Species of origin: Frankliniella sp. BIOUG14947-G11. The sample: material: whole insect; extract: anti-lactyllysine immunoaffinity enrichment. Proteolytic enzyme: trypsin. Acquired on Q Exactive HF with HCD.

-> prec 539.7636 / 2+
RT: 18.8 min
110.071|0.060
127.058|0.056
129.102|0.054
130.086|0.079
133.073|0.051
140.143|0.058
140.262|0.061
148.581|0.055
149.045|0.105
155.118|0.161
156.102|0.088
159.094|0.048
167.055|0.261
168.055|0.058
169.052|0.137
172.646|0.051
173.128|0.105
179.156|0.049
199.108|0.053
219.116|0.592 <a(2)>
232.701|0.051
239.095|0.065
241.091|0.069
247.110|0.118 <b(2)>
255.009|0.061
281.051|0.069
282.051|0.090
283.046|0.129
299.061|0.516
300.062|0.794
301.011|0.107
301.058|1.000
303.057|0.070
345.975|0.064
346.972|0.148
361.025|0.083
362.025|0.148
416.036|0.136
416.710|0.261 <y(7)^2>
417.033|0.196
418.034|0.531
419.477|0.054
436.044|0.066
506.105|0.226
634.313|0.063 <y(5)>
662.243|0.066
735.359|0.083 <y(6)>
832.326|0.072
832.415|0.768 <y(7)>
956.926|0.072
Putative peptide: M(ox)VPTSDK(lac)GR [unlikely]
Observed mass: 1077.513 Da